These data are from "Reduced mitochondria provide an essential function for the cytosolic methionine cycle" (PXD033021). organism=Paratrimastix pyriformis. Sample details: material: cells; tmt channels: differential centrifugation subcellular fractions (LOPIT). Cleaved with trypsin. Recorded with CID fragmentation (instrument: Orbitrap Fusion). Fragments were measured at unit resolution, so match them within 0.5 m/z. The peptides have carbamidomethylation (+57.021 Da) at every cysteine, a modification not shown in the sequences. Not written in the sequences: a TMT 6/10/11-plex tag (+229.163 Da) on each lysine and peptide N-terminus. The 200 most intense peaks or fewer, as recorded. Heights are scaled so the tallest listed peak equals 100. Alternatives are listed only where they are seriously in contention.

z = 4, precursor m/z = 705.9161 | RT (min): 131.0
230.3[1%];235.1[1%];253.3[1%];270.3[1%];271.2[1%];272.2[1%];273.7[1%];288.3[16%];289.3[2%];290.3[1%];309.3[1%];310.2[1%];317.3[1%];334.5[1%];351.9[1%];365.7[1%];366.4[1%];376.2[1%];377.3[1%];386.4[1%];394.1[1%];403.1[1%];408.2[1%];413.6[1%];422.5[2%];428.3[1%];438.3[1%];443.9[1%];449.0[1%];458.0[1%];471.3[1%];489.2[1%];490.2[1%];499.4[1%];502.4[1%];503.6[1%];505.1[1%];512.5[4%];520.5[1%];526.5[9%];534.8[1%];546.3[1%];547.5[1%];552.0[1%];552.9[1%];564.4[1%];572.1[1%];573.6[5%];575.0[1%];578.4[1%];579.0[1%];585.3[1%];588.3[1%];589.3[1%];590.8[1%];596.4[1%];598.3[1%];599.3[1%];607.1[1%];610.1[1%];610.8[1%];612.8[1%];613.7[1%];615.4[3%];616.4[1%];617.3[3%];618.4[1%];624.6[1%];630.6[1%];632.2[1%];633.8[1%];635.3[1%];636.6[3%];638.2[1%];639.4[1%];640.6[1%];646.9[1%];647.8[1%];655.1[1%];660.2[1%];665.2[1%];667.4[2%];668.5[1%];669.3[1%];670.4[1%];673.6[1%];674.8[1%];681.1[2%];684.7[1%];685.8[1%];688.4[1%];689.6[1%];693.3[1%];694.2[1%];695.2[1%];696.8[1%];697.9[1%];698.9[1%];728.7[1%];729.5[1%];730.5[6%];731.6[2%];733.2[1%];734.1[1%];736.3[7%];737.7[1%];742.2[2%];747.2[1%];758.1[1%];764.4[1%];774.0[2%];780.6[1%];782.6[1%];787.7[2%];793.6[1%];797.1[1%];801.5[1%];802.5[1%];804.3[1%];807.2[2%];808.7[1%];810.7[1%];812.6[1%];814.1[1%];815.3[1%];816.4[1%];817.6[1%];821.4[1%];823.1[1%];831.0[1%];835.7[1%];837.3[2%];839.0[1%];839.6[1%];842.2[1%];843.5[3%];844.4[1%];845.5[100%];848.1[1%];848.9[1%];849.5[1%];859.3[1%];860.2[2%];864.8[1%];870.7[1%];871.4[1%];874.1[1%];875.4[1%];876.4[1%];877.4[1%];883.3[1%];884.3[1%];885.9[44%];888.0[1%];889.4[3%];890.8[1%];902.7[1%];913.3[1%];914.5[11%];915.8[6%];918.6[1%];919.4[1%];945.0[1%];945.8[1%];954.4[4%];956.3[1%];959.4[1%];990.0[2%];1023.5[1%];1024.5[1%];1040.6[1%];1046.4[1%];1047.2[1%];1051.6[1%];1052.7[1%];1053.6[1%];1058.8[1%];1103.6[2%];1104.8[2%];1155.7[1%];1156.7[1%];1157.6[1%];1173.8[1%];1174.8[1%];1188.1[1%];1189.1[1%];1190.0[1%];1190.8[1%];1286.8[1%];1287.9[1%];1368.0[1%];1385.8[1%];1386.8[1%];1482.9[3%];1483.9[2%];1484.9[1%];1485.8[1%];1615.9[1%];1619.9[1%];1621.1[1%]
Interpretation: STQALLAHPVLKPFEDLVDLR - confident, 99%
Calculated monoisotopic mass: 2819.6315 Da; Explained intensity: 69%; Protein match: Uncharacterized protein (PAPYR_3497, A0ABQ8UMQ0); Position in protein: 335-355; Neutral mass: 2819.635 Da; Residues the ladder does not order: S1-A4, P9-K12, P13-D16, L17-D19, L20-R21
Ion assignments: 288.3 y(2); 615.4 y(5); 885.9 y(13)^2; 954.4 y(14)^2; 636.6 y(14)^3; 990.0 y(15)^2; 617.3 b(4); 843.5 b(6); 422.5 b(6)^2; 914.5 b(7); 526.5 b(8)^2; 573.6 b(12)^3; 736.3 b(16)^3; 845.5 b(19)^3; 616.4 y(5) M+1; 618.4 b(4) M+1; 844.4 b(6) M+1